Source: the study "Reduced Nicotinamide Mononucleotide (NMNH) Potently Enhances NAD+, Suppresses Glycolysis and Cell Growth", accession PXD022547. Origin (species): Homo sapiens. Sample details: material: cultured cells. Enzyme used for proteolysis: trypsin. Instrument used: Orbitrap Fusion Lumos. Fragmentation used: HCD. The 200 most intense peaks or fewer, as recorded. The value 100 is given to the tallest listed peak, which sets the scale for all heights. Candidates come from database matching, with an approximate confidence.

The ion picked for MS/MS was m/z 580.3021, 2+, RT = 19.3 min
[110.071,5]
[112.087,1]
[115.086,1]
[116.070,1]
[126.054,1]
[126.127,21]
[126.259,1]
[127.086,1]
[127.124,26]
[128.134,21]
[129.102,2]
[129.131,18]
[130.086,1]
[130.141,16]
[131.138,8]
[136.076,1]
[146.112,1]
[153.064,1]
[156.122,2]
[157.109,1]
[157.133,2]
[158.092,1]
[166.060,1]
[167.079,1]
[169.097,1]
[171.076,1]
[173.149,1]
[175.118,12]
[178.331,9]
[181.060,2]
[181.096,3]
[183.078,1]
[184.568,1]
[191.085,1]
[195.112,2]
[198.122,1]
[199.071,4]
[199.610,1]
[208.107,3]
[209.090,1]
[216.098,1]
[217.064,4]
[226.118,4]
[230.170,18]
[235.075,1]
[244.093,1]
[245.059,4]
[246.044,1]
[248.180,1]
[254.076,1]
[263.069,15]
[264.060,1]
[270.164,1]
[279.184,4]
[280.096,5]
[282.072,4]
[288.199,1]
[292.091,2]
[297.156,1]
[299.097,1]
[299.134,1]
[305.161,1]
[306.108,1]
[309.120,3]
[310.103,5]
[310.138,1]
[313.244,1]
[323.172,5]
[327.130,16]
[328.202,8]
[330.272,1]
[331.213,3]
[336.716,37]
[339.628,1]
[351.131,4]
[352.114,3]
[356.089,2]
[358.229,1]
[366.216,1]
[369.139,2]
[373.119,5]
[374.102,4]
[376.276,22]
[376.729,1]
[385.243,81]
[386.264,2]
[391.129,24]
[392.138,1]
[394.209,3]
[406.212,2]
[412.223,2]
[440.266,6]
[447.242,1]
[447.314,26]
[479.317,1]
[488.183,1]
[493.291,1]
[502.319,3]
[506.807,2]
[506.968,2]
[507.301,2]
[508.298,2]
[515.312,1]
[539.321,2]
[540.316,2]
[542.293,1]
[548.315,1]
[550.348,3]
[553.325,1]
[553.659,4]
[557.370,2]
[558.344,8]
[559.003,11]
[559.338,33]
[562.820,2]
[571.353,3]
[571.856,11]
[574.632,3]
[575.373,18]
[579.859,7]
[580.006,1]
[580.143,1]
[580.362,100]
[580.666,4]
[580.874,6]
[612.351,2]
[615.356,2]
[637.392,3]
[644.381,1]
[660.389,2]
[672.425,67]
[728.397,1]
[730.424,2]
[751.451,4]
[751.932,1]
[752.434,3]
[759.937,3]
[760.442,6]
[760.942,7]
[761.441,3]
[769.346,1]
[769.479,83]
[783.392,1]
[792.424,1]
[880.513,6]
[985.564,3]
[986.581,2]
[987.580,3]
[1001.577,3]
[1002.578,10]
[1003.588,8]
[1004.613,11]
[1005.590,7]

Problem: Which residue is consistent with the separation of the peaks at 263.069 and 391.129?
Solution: The gap equals 128.060 and corresponds to glutamine (Q), which has a residue mass of 128.059.

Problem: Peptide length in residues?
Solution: Residue count: 8.

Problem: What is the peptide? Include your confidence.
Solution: M[Oxidation]DQPPQAK[TMT6plex] (confidence 0.99)

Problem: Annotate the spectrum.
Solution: reporter (126.127) | reporter (127.124) | reporter (128.134) | reporter (129.131) | reporter (130.141) | reporter (131.138) | internal PP (195.112) | internal QP-CO (198.122) | b2-CH4SO (199.071) | internal DQ-CO (216.098) | internal QP (226.118) | cleaved tag (230.170) | a2 (235.075) | internal DQ (244.093) | b2-H2O (245.059) | b2 (263.069) | internal PQA (297.156) | internal QPP (323.172) | b3-CH4SO (327.130) | y4-NH3^2 (328.202) | y4^2 (336.716) | b3-H2O (373.119) | b3-NH3 (374.102) | y1 (376.276) | y5-NH3^2 (376.729) | y5^2 (385.243) | b3 (391.129) | internal PPQA (394.209) | y2 (447.314) | b4 (488.183) | y3-NH3 (558.344) | y3 (575.373) | y4 (672.425) | y5 (769.479) | y6-NH3 (880.513)